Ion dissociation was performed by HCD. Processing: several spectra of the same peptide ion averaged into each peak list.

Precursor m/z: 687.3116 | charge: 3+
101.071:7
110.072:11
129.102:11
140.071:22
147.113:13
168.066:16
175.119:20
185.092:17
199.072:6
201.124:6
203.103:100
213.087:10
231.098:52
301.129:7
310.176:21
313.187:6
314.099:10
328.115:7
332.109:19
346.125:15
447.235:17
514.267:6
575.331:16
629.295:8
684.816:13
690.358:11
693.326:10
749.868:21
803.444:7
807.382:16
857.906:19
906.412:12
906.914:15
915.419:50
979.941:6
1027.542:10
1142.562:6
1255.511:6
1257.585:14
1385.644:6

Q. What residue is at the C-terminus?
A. Lysine, written K.

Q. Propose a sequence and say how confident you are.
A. TEDTDLQDDSHIDKHYK (99%)

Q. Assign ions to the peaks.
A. [(147.11, "y1"), (310.18, "y2"), (447.24, "y3"), (575.33, "y4"), (690.36, "y5"), (803.44, "y6"), (1027.54, "y8"), (514.27, "y8^2"), (1142.56, "y9"), (1257.59, "y10"), (629.30, "y10^2"), (1385.64, "y11"), (693.33, "y11^2"), (749.87, "y12^2"), (857.91, "y14^2"), (915.42, "y15^2"), (979.94, "y16^2"), (231.10, "b2"), (346.13, "b3"), (129.10, "y1-18"), (684.82, "y11-17^2"), (906.41, "y15-18^2"), (906.91, "y15-17^2"), (213.09, "b2-18"), (328.12, "b3-18"), (203.10, "a2"), (301.13, "internal HY"), (314.10, "internal DTD-18"), (332.11, "internal DTD"), (101.07, "Q immonium"), (110.07, "H immonium")]

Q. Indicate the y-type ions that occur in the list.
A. y1, y2, y3, y4, y5, y6, y8, y9, y10, y11, y12, y14, y15 and y16.